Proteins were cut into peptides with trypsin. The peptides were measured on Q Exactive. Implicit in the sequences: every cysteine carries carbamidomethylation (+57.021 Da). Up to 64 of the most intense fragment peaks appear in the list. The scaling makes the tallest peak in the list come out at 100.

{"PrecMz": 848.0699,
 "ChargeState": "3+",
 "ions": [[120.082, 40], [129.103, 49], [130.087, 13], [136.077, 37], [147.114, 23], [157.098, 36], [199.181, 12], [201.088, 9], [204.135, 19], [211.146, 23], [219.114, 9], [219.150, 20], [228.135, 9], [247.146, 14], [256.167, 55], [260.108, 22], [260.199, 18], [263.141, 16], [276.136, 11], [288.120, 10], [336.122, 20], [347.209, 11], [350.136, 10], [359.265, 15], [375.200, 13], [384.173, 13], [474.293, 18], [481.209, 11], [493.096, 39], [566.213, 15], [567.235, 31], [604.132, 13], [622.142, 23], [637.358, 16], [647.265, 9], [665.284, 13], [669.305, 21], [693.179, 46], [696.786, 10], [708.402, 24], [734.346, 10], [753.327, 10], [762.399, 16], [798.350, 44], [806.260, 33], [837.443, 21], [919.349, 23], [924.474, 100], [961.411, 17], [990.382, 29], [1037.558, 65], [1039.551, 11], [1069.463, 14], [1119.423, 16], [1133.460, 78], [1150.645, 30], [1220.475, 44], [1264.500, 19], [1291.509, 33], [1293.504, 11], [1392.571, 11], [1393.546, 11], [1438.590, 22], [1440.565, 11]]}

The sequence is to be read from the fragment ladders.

With m/z 848.0699 and charge 3+, the precursor has a neutral mass of 2541.188 Da.

The y series goes from the C-terminus, and its starting value is water plus a proton (19.018):
y1 147.114: +128.096 = K
y2 260.199: +113.085 = L/I
y3 359.265: +99.066 = V
y4 474.293: +115.028 = D
y5 637.358: +163.065 = Y
y6 708.402: +71.044 = A
y7 837.443: +129.041 = E
y8 924.474: +87.031 = S
y9 1037.558: +113.084 = L/I
y10 1150.645: +113.087 = L/I
Going from the last y ion to the whole peptide (MH+): 1391.55 = an open gap

Take a proton (1.007) as the start and read the b series from the N-terminus:
b? 384.173: +383.166 = an open gap
b? 669.305: +285.132 = a gap that could be E + R, or V + W
b? 798.350: +129.045 = E
b? 961.411: +163.061 = Y
b? 1133.460: +172.049 = a gap that could be D + G
b? 1264.500: +131.040 = M
b? 1392.571: +128.071 = Q

So far the sequence reads {383.166}{285.132}EY{172.049}MQLLSEAYDVLK, with masses in place of the unread parts. L = Leu or Ile.

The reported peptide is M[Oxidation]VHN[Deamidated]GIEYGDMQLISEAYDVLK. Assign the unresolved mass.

Gap 383.166 -> M[Oxidation]VH (383.163)
Gap 285.132 -> N[Deamidated]GI (285.132)
Gap 172.049 -> GD (172.048)
The whole peptide comes to 2541.177 Da, against 2541.188 measured.

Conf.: fairly confident
Assignments: 147.114 = y1; 260.199 = y2; 359.265 = y3; 474.293 = y4; 637.358 = y5; 708.402 = y6; 837.443 = y7; 924.474 = y8; 1037.558 = y9; 1150.645 = y10; 384.173 = b3; 669.305 = b6; 798.350 = b7; 961.411 = b8; 481.209 = b8^2+; 1133.460 = b10; 567.235 = b10^2+; 1264.500 = b11; 1392.571 = b12; 696.786 = b12^2+; 753.327 = b13^2+; 129.103 = y1-H2O; 130.087 = y1-NH3; 734.346 = b7-CH4SO; 1069.463 = b10-CH4SO; 219.114 = a2; 201.088 = int EA; 260.108 = int MQ; 288.120 = int SEA; 336.122 = int YGD; 350.136 = int EYG; 136.077 = immonium Y